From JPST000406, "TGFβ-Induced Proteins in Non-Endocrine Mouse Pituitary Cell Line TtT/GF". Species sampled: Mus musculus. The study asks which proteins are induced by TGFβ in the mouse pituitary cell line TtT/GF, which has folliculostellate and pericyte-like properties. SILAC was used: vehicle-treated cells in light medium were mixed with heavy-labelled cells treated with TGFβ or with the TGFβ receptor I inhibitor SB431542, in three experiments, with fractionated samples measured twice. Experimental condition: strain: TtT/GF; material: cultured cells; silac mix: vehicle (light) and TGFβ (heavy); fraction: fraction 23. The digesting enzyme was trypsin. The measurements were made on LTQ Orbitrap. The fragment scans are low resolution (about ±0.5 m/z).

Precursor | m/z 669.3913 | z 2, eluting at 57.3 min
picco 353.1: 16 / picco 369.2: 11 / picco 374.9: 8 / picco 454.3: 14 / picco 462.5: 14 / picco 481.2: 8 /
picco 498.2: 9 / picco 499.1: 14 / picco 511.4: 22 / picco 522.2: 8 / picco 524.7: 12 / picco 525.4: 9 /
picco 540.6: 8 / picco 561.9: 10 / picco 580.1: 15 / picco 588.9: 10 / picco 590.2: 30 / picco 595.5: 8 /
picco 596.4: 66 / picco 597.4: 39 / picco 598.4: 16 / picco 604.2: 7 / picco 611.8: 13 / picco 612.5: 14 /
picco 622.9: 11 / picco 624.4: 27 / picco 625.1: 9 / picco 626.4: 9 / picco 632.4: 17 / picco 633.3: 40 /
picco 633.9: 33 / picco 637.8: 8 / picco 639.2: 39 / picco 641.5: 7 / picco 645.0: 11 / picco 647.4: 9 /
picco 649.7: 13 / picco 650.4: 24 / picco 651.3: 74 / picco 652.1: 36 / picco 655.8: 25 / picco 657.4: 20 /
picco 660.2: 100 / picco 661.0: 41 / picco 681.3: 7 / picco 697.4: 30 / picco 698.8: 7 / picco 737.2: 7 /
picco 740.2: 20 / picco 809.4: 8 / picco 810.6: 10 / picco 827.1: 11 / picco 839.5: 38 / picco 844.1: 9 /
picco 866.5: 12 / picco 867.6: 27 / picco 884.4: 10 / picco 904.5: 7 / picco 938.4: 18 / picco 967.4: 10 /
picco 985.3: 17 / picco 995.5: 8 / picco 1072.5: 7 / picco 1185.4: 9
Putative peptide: GTIQVVTQGTSLK[Label:13C(6)]
How sure: confident
Calculated mass: 1336.7658 Da; Mass error: +1.7 ppm; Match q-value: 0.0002
Ions assigned: 353.1 is y3 +SLK[Label:13C(6)], 454.3 is y4 +T, 511.4 is y5 +G, 639.2 is y6 +Q, 740.2 is y7 +T, 839.5 is y8 +V, 938.4 is y9 +V, 590.2 is y11^2+ +IQ, 499.1 is b5, 884.4 is b9, 985.3 is b10 +T, 1072.5 is b11 +S, 1185.4 is b12 +L, 481.2 is b5-H2O, 580.1 is b6-H2O, 681.3 is b7-H2O, 809.4 is b8-H2O, 866.5 is b9-H2O, 967.4 is b10-H2O, 660.2 is precursor-H2O^2+